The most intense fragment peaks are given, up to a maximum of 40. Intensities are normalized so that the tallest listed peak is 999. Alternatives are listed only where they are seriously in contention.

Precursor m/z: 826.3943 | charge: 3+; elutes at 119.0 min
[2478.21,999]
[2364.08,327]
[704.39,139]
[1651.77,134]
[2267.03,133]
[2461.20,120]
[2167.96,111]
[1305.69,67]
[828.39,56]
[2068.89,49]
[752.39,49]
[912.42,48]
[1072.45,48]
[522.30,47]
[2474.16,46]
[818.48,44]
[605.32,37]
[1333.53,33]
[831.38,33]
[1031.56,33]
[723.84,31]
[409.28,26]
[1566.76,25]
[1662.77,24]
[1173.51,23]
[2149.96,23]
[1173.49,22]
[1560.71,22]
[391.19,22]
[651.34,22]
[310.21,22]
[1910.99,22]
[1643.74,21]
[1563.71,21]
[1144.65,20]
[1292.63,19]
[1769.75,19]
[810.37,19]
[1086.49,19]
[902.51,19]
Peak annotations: 2364.08 = y19 | 2267.03 = y18 | 2167.96 = y17 | 2068.89 = y16 | 752.39 = y6 | 912.42 = y7 | 1072.45 = y8 | 522.30 = y4 | 1333.53 = y10 | 409.28 = b4 | 1173.51 = y9 | 2149.96 = y17-H2O | 651.34 = y5 | 310.21 = b3 | 1144.65 = b10 | 1769.75 = y14 | 1086.49 = b18-H2O^2 | 902.51 = b8
Likeliest peptide: IPVVWIHGLEC(+57.02)TC(+57.02)C(+57.02)TESFIR
Confidence: confident
Theoretical neutral mass: 2476.1701 Da | Mass error: -3.7 ppm | Explained intensity: 35% | Cleavages seen: 13 of 19 | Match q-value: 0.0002 | Protein: Hydrogenase-1 small chain (hyaA, P69739) | Residues: 52-71 | Protein's organism: Escherichia coli | Observed mass: 2476.161 Da

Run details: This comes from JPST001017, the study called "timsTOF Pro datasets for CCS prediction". The material is from Escherichia coli. Experimental condition: run type: fraction series; extract: tryptic digest, SCX StageTip fractionation; fraction: SCX fraction 2. Proteolysis: trypsin. Acquisition was done on timsTOF Pro.